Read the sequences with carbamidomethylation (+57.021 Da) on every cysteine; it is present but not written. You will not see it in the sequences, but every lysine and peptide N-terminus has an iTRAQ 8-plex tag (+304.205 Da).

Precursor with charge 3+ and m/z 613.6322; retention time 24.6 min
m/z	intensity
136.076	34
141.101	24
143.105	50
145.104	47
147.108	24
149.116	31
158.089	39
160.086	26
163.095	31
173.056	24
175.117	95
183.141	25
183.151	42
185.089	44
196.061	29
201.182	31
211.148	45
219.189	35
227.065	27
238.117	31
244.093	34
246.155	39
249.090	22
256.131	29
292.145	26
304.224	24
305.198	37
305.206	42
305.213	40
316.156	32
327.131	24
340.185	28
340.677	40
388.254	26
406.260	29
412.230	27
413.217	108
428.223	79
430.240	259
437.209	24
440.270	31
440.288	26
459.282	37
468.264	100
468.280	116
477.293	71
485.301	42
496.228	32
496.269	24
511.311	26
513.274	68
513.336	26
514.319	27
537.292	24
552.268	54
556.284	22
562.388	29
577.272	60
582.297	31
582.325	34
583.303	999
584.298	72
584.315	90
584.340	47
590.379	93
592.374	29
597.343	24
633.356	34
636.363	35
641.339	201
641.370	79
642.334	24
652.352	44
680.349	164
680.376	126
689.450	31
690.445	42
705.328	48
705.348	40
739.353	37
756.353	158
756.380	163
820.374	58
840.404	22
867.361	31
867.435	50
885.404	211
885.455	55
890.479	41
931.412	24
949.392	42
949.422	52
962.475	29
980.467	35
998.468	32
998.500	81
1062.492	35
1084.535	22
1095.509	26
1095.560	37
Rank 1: YDPPLEDGAM(ox)PSAR
Confidence: firm
Alternative assignments: none
Mods: oxidation on M10
Elemental formula: C72[13C]7H123N20[15N]O27S
Theoretical neutral mass: 1837.8823 Da
Mass error: -4.1 ppm
Intensity explained: 45%
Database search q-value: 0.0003
Species: Felis catus
Order taken from the database: G8-A9, P11-S12
Marked peaks: 175.12 (y1) | 246.16 (y2) | 430.24 (y4) | 577.27 (y5) | 705.33 (y7) | 820.37 (y8) | 949.39 (y9) | 1062.49 (y10) | 468.28 (b1) | 583.30 (b2) | 680.35 (b3) | 890.48 (b5) | 158.09 (y1-NH3) | 316.16 (y3-NH3) | 412.23 (y4-H2O) | 413.22 (y4-NH3) | 513.27 (y5-CH4SO) | 584.32 (y6-CH4SO) | 885.40 (y9-CH4SO) | 440.29 (a1) | 652.35 (a3) | 244.09 (DGA internal) | 340.19 (PLE internal) | 136.08 (imm(Y)) | 305.21 (cleaved tag)

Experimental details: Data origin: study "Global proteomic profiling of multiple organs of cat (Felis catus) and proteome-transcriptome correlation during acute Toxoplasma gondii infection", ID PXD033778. The material is from Felis catus. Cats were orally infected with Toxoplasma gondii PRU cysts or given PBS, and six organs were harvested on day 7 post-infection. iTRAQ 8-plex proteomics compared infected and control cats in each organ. Sample conditions: time: 7 days post-infection. Digestion of the proteins employed trypsin. Data were collected on TripleTOF 5600.